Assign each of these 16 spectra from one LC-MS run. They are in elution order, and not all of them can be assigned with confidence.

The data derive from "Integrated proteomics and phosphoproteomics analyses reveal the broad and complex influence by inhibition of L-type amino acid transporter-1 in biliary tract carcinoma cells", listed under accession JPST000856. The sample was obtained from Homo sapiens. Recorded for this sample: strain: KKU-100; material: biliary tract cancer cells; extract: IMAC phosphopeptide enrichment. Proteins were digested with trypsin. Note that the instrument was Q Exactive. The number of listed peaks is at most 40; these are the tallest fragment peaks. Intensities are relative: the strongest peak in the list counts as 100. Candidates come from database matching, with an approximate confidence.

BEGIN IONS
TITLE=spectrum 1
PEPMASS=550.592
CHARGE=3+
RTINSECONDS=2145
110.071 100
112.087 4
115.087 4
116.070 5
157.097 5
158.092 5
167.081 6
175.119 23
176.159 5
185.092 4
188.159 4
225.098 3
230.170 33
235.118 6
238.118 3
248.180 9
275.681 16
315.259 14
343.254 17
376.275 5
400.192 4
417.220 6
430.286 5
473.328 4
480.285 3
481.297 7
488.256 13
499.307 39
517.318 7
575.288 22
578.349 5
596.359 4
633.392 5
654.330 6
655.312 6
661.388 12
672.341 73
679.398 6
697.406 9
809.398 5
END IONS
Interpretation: (+229.16)-ISS(+79.97)PM(+15.99)HPSAGGQR - 0.99
What each peak is:
* 110.071 = Imm-H
* 672.341 = y7
* 499.307 = b3-H3PO4
* 230.170 = intact tag
* 175.119 = y1
* 575.288 = y6
* 343.254 = b1
* 315.259 = a1
* 488.256 = y5
* 417.220 = y4
* 655.312 = y7-NH3
* 235.118 = int HP
* 654.330 = y7-H2O
* 167.081 = int PS-H2O
* 157.097 = int PS-CO
* 158.092 = y1-NH3
* 430.286 = b2
* 809.398 = y8
* 112.087 = Imm-R-NH3
* 596.359 = b4-H3PO4
* 185.092 = int PS
* 400.192 = y4-NH3

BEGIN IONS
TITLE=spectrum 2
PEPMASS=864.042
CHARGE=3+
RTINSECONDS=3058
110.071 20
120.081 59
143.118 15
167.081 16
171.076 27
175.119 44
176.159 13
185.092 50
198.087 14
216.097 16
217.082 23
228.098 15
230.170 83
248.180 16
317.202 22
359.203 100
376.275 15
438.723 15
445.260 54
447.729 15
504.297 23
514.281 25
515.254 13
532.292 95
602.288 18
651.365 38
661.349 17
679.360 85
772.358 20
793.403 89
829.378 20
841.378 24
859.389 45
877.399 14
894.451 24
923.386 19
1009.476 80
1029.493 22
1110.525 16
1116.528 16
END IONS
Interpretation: (+229.16)-SQSFNTDTTTSGISSM(+15.99)SSS(+79.97)PSR - 0.85 / (+229.16)-SQSFNTDTTTSGISSM(+15.99)SS(+79.97)SPSR - 0.10
The doubt is over which residue is modified.
What each peak is (first sequence):
* 359.203 = y3
* 532.292 = b3
* 793.403 = b5
* 679.360 = b4
* 230.170 = intact tag
* 1009.476 = b7
* 120.081 = Imm-F
* 445.260 = b2
* 185.092 = int PS
* 175.119 = y1
* 651.365 = a4
* 514.281 = b3-H2O
* 894.451 = b6
* 217.082 = int TD
* 504.297 = a3
* 317.202 = b1
* 923.386 = y9-H3PO4
* 602.288 = y6-H3PO4
* 661.349 = b4-H2O
* 216.097 = int QS
* 1110.525 = b8
* 167.081 = int PS-H2O
* 198.087 = int QS-H2O
* 515.254 = y5-H3PO4

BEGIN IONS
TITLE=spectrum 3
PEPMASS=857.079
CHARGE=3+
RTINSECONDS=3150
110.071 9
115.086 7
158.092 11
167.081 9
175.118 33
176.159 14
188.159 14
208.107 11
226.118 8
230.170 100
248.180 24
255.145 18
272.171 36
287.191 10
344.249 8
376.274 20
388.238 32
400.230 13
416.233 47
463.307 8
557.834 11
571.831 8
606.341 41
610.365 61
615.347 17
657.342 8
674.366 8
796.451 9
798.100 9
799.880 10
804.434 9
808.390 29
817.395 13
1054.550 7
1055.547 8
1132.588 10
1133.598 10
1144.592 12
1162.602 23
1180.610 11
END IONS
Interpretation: (+229.16)-GEPGSK(+229.16)QS(+79.97)PPMASS(+79.97)PIQPR - 0.85 / (+229.16)-GEPGSK(+229.16)QS(+79.97)PPMAS(+79.97)SPIQPR - 0.10
The doubt is over which residue is modified.
What each peak is (first sequence):
* 230.170 = intact tag
* 610.365 = y5
* 416.233 = b2
* 606.341 = b8-H3PO4²⁺
* 272.171 = y2
* 175.118 = y1
* 388.238 = a2
* 1162.602 = y11-H3PO4
* 255.145 = y2-NH3
* 400.230 = y3
* 158.092 = y1-NH3
* 287.191 = b1
* 804.434 = b12-H3PO4²⁺
* 571.831 = b7²⁺
* 657.342 = b5
* 226.118 = int QP

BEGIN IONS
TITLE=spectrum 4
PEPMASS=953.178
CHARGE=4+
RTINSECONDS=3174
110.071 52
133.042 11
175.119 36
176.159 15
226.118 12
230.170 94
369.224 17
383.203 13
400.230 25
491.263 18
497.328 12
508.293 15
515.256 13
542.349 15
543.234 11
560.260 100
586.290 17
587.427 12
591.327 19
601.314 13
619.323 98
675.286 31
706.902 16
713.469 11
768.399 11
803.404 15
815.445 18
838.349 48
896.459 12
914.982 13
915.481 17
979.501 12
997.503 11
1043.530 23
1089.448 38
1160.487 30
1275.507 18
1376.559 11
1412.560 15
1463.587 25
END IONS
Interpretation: (+229.16)-K(+229.16)GS(+79.97)TFRPM(+15.99)DTDAEEAGVSTDAGGHYDC(+57.02)PQR - 0.60 / (+229.16)-K(+229.16)GST(+79.97)FRPM(+15.99)DTDAEEAGVSTDAGGHYDC(+57.02)PQR - 0.15 / (+229.16)-K(+229.16)GSTFRPM(+15.99)DT(+79.97)DAEEAGVSTDAGGHYDC(+57.02)PQR - 0.10
The doubt is over which residue is modified.
What each peak is (first sequence):
* 560.260 = y4
* 230.170 = intact tag
* 110.071 = Imm-H
* 838.349 = y6
* 1089.448 = y9
* 175.119 = y1
* 675.286 = y5
* 1160.487 = y10
* 1463.587 = y13
* 400.230 = y3
* 1275.507 = y11
* 383.203 = y3-NH3
* 587.427 = b1
* 226.118 = int PQ
* 133.042 = Imm-C(cam)
* 713.469 = b3-H3PO4
* 1376.559 = y12
* 543.234 = y4-NH3

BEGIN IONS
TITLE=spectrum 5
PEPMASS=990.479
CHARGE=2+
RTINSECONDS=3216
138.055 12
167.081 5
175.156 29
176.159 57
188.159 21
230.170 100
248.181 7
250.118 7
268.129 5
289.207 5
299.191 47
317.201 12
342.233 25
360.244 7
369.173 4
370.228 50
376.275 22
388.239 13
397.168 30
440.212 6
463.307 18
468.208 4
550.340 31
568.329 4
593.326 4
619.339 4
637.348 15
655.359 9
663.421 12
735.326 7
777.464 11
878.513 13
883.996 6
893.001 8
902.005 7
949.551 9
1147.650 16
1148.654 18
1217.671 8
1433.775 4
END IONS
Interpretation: (+229.16)-S(+79.97)APTS(+79.97)PTATNISSK(+229.16) - 0.85 / (+229.16)-SAPT(+79.97)S(+79.97)PTATNISSK(+229.16) - 0.05
The doubt is over which residue is modified.
What each peak is (first sequence):
* 230.170 = intact tag
* 370.228 = b2-H3PO4
* 550.340 = y3
* 397.168 = b1
* 376.275 = y1
* 463.307 = y2
* 1148.654 = y9 isotope
* 1147.650 = y9
* 878.513 = y6
* 663.421 = y4
* 777.464 = y5
* 949.551 = y7
* 735.326 = b5-H3PO4
* 440.212 = a2
* 369.173 = a1
* 468.208 = b2
* 568.329 = b4-H3PO4

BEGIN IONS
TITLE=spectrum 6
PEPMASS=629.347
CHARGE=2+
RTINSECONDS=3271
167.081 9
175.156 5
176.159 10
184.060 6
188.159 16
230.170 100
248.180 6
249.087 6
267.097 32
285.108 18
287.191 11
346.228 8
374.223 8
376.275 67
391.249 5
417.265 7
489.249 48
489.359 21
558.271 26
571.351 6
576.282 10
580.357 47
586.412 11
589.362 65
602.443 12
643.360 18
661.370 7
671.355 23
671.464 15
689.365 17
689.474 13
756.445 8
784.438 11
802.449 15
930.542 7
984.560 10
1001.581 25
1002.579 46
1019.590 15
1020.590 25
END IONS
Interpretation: (+229.16)-GSDS(+79.97)LIK(+229.16) - 0.99
What each peak is:
* 230.170 = intact tag
* 376.275 = y1
* 489.249 = b3
* 580.357 = precursor-H3PO4²⁺
* 558.271 = b4-H3PO4
* 671.355 = b5-H3PO4
* 489.359 = y2
* 671.464 = y4-H3PO4
* 602.443 = y3
* 287.191 = b1
* 784.438 = b6-H3PO4
* 374.223 = b2
* 346.228 = a2

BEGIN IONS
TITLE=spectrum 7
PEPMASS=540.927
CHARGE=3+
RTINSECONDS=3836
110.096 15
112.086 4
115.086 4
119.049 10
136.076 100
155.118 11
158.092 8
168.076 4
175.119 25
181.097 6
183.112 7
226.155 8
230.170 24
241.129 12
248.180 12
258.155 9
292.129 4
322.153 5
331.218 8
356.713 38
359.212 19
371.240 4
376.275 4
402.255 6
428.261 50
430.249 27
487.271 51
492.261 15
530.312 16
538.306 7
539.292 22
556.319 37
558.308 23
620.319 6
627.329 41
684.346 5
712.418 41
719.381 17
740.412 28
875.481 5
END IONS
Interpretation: (+229.16)-EAGAS(+79.97)LYQGLM(+15.99)R - 0.80 / (+229.16)-EAGASLY(+79.97)QGLM(+15.99)R - 0.20
The doubt is over which residue is modified.
What each peak is (first sequence):
* 136.076 = Imm-Y
* 487.271 = b3
* 428.261 = y4-CH4SO
* 627.329 = b5-H3PO4
* 556.319 = y5-CH4SO
* 740.412 = b6-H3PO4
* 430.249 = b2
* 175.119 = y1
* 230.170 = intact tag
* 558.308 = b4
* 359.212 = b1
* 719.381 = y6-CH4SO
* 530.312 = a4
* 492.261 = y4
* 258.155 = y2-CH4SO
* 158.092 = y1-NH3
* 331.218 = a1
* 402.255 = a2
* 620.319 = y5
* 322.153 = y2
* 112.086 = Imm-R-NH3
* 371.240 = y3-CH4SO
* 292.129 = int YQ

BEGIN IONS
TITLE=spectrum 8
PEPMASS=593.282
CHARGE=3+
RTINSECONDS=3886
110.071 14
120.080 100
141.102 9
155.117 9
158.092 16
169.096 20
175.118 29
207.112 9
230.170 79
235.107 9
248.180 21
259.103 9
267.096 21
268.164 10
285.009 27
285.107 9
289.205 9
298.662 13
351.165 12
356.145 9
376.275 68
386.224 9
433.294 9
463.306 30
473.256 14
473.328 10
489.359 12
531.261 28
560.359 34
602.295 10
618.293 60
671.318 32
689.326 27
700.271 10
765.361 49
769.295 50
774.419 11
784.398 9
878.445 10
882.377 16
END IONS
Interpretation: (+229.16)-SS(+79.97)SESLIFSGNQGR - 0.55 / (+229.16)-S(+79.97)SSESLIFSGNQGR - 0.25 / (+229.16)-SSS(+79.97)ESLIFSGNQGR - 0.15
The doubt is over which residue is modified.
What each peak is (first sequence):
* 120.080 = Imm-F
* 230.170 = intact tag
* 618.293 = y6
* 769.295 = b5-H2O
* 765.361 = y7
* 175.118 = y1
* 531.261 = y5
* 689.326 = b5-H3PO4
* 158.092 = y1-NH3
* 882.377 = b6-H2O
* 473.256 = b3-H3PO4
* 700.271 = b4
* 878.445 = y8
* 602.295 = b4-H3PO4
* 259.103 = int SGN
* 289.205 = a1
* 386.224 = b2-H3PO4
* 207.112 = int FS-CO
* 235.107 = int FS

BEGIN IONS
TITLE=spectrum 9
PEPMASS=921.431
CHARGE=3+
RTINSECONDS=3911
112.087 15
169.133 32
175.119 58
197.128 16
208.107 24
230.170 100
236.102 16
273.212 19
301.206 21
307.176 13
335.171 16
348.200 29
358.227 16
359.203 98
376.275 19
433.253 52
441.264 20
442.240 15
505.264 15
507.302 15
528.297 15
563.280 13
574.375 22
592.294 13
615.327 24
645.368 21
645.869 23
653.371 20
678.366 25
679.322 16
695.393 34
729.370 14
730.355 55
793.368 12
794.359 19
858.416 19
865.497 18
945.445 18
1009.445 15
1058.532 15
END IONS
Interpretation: (+229.16)-AGM(+15.99)SSNQSISS(+79.97)PVLDAVPRT(+79.97)PSR - 0.35 / (+229.16)-AGM(+15.99)SSNQS(+79.97)ISSPVLDAVPRT(+79.97)PSR - 0.30 / (+229.16)-AGM(+15.99)SS(+79.97)NQSISSPVLDAVPRT(+79.97)PSR - 0.15 / (+229.16)-AGM(+15.99)SSNQSIS(+79.97)SPVLDAVPRT(+79.97)PSR - 0.10
The doubt is over which residue is modified.
What each peak is (first sequence):
* 230.170 = intact tag
* 359.203 = y3
* 175.119 = y1
* 433.253 = y8-H3PO4²⁺
* 695.393 = y6-H3PO4
* 169.133 = int PV-CO
* 348.200 = y6-H3PO4²⁺
* 615.327 = b5-CH4SO
* 645.869 = y12-H3PO4²⁺ isotope
* 301.206 = b1
* 645.368 = y12-H3PO4²⁺
* 441.264 = b3-CH4SO
* 273.212 = a1
* 865.497 = y8-H3PO4
* 358.227 = b2
* 679.322 = b5
* 197.128 = int PV
* 528.297 = b4-CH4SO
* 505.264 = b3
* 112.087 = Imm-R-NH3
* 442.240 = y4-H3PO4
* 729.370 = b6-CH4SO
* 592.294 = b4
* 793.368 = b6

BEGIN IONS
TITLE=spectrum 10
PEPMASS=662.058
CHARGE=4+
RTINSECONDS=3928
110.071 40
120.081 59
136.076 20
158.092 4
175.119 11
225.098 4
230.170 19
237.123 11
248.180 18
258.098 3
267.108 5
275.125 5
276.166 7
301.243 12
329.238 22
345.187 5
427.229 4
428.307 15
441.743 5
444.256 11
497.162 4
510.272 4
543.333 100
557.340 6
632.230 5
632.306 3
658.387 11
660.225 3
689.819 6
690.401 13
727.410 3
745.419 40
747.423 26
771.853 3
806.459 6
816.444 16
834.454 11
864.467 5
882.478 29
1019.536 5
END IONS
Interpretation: (+229.16)-VVDFGSATYDDEHHSTLVS(+79.97)TR - 0.90 / (+229.16)-VVDFGSATYDDEHHSTLVST(+79.97)R - 0.05
The doubt is over which residue is modified.
What each peak is (first sequence):
* 543.333 = b3
* 120.081 = Imm-F
* 110.071 = Imm-H
* 745.419 = y7-H3PO4
* 882.478 = y8-H3PO4
* 747.423 = b5
* 329.238 = b1
* 136.076 = Imm-Y
* 230.170 = intact tag
* 816.444 = b6-H2O
* 428.307 = b2
* 690.401 = b4
* 301.243 = a1
* 658.387 = y6-H3PO4
* 834.454 = b6
* 175.119 = y1
* 444.256 = y4-H3PO4
* 276.166 = y2
* 557.340 = y5-H3PO4
* 806.459 = a6
* 689.819 = y12-H3PO4²⁺
* 1019.536 = y9-H3PO4
* 267.108 = int EH
* 275.125 = int HH
* 345.187 = y3-H3PO4
* 441.743 = y8-H3PO4²⁺
* 497.162 = int DDEH
* 510.272 = y9-H3PO4²⁺
* 225.098 = int HS
* 158.092 = y1-NH3
* 632.306 = y11-H3PO4²⁺

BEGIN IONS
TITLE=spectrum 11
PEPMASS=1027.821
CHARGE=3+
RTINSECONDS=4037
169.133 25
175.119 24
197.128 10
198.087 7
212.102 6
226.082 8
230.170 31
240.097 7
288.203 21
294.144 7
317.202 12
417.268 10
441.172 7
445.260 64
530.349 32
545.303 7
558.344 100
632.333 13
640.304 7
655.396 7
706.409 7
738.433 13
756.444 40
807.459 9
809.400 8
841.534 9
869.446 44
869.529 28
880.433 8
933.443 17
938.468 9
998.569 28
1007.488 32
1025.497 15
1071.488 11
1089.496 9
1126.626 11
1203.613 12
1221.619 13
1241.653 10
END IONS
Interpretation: (+229.16)-SQLPTLEQDGGTQNPVSS(+79.97)PGM(+15.99)SQELR - 0.80 / (+229.16)-SQLPTLEQDGGTQNPVS(+79.97)SPGM(+15.99)SQELR - 0.15
The doubt is over which residue is modified.
What each peak is (first sequence):
* 558.344 = b3
* 445.260 = b2
* 869.446 = y8-CH4SO
* 756.444 = b5
* 530.349 = a3
* 230.170 = intact tag
* 998.569 = b7
* 869.529 = b6
* 169.133 = int PV-CO
* 175.119 = y1
* 288.203 = y2
* 933.443 = y8
* 632.333 = y5
* 738.433 = b5-H2O
* 317.202 = b1
* 1126.626 = b8
* 1241.653 = b9
* 417.268 = a2
* 197.128 = int PV
* 841.534 = a6
* 1089.496 = y10-H3PO4
* 655.396 = b4
* 545.303 = y4
* 212.102 = int NP

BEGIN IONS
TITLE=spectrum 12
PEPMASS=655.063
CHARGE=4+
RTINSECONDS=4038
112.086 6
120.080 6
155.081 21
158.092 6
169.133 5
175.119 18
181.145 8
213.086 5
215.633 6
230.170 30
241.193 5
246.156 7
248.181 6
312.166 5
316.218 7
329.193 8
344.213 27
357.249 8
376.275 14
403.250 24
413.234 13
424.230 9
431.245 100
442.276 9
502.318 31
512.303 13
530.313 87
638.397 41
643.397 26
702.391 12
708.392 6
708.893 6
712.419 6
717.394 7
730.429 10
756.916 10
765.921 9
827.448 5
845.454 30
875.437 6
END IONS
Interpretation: (+229.16)-NSVLSDPGLDS(+79.97)PRTS(+79.97)PVIM(+15.99)AR - 0.65 / (+229.16)-NSVLSDPGLDSPRT(+79.97)S(+79.97)PVIM(+15.99)AR - 0.15 / (+229.16)-NSVLSDPGLDS(+79.97)PRT(+79.97)SPVIM(+15.99)AR - 0.10
The doubt is over which residue is modified.
What each peak is (first sequence):
* 431.245 = b2
* 530.313 = b3
* 638.397 = y6-CH4SO
* 502.318 = a3
* 230.170 = intact tag
* 845.454 = b6
* 344.213 = b1
* 643.397 = b4
* 403.250 = a2
* 155.081 = int PG
* 175.119 = y1
* 512.303 = b3-H2O
* 413.234 = b2-H2O
* 702.391 = y6
* 730.429 = b5
* 442.276 = y4-CH4SO
* 329.193 = y3-CH4SO
* 316.218 = a1
* 246.156 = y2
* 158.092 = y1-NH3
* 712.419 = b5-H2O
* 112.086 = Imm-R-NH3
* 213.086 = int DP
* 827.448 = b6-H2O

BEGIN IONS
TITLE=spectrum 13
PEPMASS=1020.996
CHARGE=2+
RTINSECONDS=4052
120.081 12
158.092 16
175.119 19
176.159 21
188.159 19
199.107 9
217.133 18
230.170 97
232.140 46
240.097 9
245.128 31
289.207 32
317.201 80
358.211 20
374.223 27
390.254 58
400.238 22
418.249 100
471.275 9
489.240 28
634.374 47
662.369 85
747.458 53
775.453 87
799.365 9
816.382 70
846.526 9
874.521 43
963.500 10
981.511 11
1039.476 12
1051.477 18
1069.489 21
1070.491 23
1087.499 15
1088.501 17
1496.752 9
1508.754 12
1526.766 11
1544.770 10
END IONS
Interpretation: (+229.16)-STPFIVPSS(+79.97)PTEQEGR - 0.75 / (+229.16)-STPFIVPS(+79.97)SPTEQEGR - 0.20
The doubt is over which residue is modified.
What each peak is (first sequence):
* 418.249 = b2
* 230.170 = intact tag
* 775.453 = b5
* 662.369 = b4
* 317.201 = b1
* 816.382 = y7
* 390.254 = a2
* 747.458 = a5
* 634.374 = a4
* 232.140 = y2
* 874.521 = b6
* 289.207 = a1
* 245.128 = int PF
* 489.240 = y4
* 1070.491 = y10-H3PO4 isotope
* 400.238 = b2-H2O
* 1069.489 = y10-H3PO4
* 358.211 = int PFI
* 175.119 = y1
* 217.133 = int PF-CO
* 158.092 = y1-NH3
* 120.081 = Imm-F
* 846.526 = a6
* 199.107 = int TP

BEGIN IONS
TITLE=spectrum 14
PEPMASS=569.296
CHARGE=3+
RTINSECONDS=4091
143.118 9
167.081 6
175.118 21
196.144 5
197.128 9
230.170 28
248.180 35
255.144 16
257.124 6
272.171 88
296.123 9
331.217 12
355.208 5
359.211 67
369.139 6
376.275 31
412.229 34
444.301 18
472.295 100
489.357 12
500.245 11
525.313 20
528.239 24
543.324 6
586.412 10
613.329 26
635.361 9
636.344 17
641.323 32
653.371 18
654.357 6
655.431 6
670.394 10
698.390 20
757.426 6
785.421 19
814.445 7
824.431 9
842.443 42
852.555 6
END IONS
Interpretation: (+229.16)-ELPESGIQLGT(+79.97)PR - 0.99
What each peak is:
* 472.295 = b2
* 272.171 = y2
* 359.211 = b1
* 842.443 = b6
* 412.229 = y4-H3PO4
* 230.170 = intact tag
* 175.118 = y1
* 525.313 = y5-H3PO4
* 698.390 = b4
* 785.421 = b5
* 653.371 = y6-H3PO4
* 444.301 = a2
* 255.144 = y2-NH3
* 331.217 = a1
* 670.394 = a4
* 824.431 = b6-H2O
* 814.445 = a6
* 757.426 = a5
* 355.208 = y3-H3PO4

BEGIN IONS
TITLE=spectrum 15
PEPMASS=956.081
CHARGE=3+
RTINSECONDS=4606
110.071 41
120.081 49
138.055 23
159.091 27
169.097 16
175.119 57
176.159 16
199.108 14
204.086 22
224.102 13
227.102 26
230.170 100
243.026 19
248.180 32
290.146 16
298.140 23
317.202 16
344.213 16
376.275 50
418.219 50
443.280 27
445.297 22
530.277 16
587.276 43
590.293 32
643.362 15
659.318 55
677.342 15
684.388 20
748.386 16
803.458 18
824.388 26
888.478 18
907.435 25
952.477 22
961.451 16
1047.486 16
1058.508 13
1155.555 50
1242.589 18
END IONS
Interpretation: (+229.16)-NVM(+15.99)SAFGLTDDQVS(+79.97)GPPS(+79.97)APAEDR - 0.70 / (+229.16)-NVM(+15.99)SAFGLT(+79.97)DDQVSGPPS(+79.97)APAEDR - 0.15 / (+229.16)-NVM(+15.99)SAFGLT(+79.97)DDQVS(+79.97)GPPSAPAEDR - 0.05
The doubt is over which residue is modified.
What each peak is (first sequence):
* 230.170 = intact tag
* 175.119 = y1
* 120.081 = Imm-F
* 587.276 = y5
* 443.280 = b2
* 824.388 = y8-H3PO4
* 298.140 = int PAE
* 952.477 = b7
* 684.388 = b5-CH4SO
* 888.478 = b7-CH4SO
* 290.146 = y2
* 344.213 = b1
* 748.386 = b5
* 677.342 = b4

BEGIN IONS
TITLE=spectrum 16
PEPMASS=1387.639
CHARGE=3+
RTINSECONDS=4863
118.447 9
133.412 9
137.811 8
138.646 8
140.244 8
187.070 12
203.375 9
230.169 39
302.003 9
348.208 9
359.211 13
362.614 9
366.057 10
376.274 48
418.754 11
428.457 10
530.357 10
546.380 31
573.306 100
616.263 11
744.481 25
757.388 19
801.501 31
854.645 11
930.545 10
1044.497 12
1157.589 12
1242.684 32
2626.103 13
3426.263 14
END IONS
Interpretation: (+229.16)-EVDPSTGELQS(+79.97)LQM(+15.99)PESEGPSS(+79.97)LDPSQEGPTGLK(+229.16) - 0.20 / (+229.16)-EVDPSTGELQS(+79.97)LQM(+15.99)PESEGPS(+79.97)SLDPSQEGPTGLK(+229.16) - 0.20 / (+229.16)-EVDPSTGELQS(+79.97)LQM(+15.99)PES(+79.97)EGPSSLDPSQEGPTGLK(+229.16) - 0.20 / (+229.16)-EVDPSTGELQSLQM(+15.99)PES(+79.97)EGPSS(+79.97)LDPSQEGPTGLK(+229.16) - 0.10 / another sequence or form - 0.30
The doubt is over which residue is modified.
What each peak is (first sequence):
* 573.306 = b3
* 376.274 = y1
* 230.169 = intact tag
* 1242.684 = y10
* 801.501 = y6
* 546.380 = y3
* 744.481 = y5
* 757.388 = b5
* 359.211 = b1
* 1157.589 = b9
* 1044.497 = b8
* 187.070 = int GE
* 930.545 = y7